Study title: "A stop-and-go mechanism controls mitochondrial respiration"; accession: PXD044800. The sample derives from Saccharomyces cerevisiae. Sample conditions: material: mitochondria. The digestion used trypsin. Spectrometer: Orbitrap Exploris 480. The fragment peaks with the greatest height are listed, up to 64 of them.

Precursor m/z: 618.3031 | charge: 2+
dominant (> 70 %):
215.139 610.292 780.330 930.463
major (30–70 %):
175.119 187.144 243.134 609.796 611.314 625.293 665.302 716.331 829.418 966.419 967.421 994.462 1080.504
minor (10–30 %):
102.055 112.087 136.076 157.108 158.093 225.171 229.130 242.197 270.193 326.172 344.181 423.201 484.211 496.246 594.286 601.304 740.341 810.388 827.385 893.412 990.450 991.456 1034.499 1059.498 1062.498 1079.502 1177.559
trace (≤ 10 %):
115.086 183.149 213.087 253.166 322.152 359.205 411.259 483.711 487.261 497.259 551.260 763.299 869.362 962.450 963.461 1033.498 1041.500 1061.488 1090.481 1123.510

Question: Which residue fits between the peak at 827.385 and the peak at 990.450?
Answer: The gap is 163.065, which matches tyrosine (Y), residue mass 163.063.

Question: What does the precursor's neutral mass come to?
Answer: Subtract 1.00728 from the m/z and multiply the result by 2: 1234.592 Da.

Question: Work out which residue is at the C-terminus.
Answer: That is arginine (R).

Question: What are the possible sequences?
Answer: {"RLPEDESYAR": "99%"}

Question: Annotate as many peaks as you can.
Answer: immonium E 102.06, immonium R-NH3 112.09, immonium Y 136.08, y1-H2O+ 157.11, y1-NH3+ 158.09, y1+ 175.12, y2-NH3+ 229.13, a2+ 242.20, b2-NH3+ 253.17, b2+ 270.19, y8++ 483.71, y4+ 496.25, b5-NH3+ 594.29, prec-NH3++ 609.80, b5+ 611.31, y5+ 625.29, b7+ 827.39, y7+ 869.36, a8+ 962.45, a8+ iso1 963.46, y8+ 966.42, b8+ 990.45, a9+ 1033.50, b9+ 1061.49, y9+ 1079.50

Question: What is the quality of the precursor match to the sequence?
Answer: theoretical_mz=618.3044; error=-2.1 ppm.

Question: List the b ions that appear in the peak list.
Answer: b2, b5, b7, b8 and b9.

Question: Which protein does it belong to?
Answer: Cytochrome b-c1 complex subunit 7, mitochondrial (QCR7, P00128), residues 62 to 71.